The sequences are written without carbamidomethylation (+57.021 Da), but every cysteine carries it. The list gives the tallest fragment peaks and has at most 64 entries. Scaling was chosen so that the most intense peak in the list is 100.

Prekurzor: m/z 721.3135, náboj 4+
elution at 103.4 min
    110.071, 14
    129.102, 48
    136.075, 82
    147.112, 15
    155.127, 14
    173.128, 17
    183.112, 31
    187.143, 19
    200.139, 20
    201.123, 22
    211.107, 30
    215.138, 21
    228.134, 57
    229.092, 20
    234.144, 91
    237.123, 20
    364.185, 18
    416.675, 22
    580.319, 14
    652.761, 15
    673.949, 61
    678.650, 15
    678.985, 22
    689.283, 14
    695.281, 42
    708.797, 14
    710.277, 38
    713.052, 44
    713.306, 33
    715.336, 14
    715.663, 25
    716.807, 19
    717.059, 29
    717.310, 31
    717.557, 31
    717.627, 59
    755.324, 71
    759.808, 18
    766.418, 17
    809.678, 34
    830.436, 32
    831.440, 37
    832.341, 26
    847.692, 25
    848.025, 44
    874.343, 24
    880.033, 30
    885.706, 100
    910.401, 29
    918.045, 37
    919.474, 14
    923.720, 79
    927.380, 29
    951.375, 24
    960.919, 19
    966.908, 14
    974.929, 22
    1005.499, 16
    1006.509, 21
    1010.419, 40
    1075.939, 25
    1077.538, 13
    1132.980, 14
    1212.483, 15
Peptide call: LNNNYLMSGKNDVDDEEVHGSSDDSK
Probability correct: 99%
Mods: none
Theoretical neutral mass: 2881.2308 Da
Precursor mass error: -2.1 ppm
Backbone bonds with an ion: 16 of 25
Protein: Centromere protein C (CENPC, Q03188)
Species: Homo sapiens
Neutral mass: 2881.225 Da
Residues whose order the peaks leave open: G9-K10, N11-D12, D15-V18, G20-D24
Ions assigned: 147.112: y1 +K, 234.144: y2 +S, 695.281: y7, 832.341: y8 +H, 416.675: y8²⁺, 652.761: y12²⁺, 710.277: y13²⁺ +D, 759.808: y14²⁺ +V, 874.343: y16²⁺ +ND, 966.908: y18²⁺ +GK, 1010.419: y19²⁺ +S, 673.949: y19³⁺, 1075.939: y20²⁺ +M, 717.627: y20³⁺, 755.324: y21³⁺ +L, 809.678: y22³⁺ +Y, 847.692: y23³⁺ +N, 885.706: y24³⁺ +N, 923.720: y25³⁺ +N, 228.134: b2 +LN, 129.102: y1-H2O, 211.107: b2-NH3, 715.336: b6-NH3, 200.139: a2, 716.807: p-H2O⁴⁺, 717.059: p-NH3⁴⁺, 229.092: int NN, 110.071: immonium H, 136.075: immonium Y, 717.310: p-NH3⁴⁺+i, 717.557: p-NH3⁴⁺+2i, 848.025: y23³⁺+i

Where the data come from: Sample: Homo sapiens. The sample: material: cells; strain: 143B.TK- and its rho0 derivative (mixed); method: SILAC labelling, Q Exactive; silac mix: rho0 cells versus parental 143B.TK- cells; fraction: pH 4. The protein sample was treated with trypsin for digestion. The method of fragmentation was HCD.